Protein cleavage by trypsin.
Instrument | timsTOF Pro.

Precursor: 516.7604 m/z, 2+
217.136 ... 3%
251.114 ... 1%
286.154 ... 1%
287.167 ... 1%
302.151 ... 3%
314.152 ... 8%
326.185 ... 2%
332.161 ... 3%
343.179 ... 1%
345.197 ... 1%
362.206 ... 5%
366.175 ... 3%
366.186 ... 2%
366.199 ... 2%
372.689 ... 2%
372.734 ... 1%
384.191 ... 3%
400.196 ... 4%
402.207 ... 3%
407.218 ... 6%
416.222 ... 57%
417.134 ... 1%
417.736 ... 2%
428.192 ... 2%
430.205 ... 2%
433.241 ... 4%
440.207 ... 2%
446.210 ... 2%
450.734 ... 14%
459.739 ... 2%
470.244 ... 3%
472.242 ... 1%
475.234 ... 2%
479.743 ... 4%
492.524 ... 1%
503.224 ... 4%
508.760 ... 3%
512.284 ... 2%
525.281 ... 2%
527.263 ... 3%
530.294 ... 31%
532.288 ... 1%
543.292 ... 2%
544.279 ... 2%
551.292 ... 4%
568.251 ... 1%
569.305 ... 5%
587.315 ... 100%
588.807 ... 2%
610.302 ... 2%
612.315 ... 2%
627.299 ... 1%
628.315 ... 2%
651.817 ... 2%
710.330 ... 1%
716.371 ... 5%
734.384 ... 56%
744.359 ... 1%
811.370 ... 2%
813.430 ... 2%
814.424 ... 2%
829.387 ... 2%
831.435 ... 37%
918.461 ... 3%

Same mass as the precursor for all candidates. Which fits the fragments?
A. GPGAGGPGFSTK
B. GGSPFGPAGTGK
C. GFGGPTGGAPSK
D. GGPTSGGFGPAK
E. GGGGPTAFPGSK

B = GGSPFGPAGTGK. For the b and y ions, the match counts are 0 for A, 11 for B, 0 for C, 2 for D and 2 for E.

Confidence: 99%
Ion assignments: 302.151 -> internal PFG, 314.152 -> internal SPF-H2O, 332.161 -> internal SPF, 362.206 -> y4, 384.191 -> internal PAGTG, 407.218 -> y9-H2O^2, 416.222 -> y9^2, 428.192 -> b5-H2O, 433.241 -> y5, 450.734 -> y10-H2O^2, 459.739 -> y10^2, 470.244 -> internal PFGPA, 475.234 -> a6, 503.224 -> b6, 512.284 -> y6-H2O, 527.263 -> internal PFGPAG, 530.294 -> y6, 569.305 -> y7-H2O, 587.315 -> y7, 710.330 -> b9-H2O, 716.371 -> y8-H2O, 734.384 -> y8, 811.370 -> b10-H2O, 813.430 -> y9-H2O, 829.387 -> b10, 831.435 -> y9, 918.461 -> y10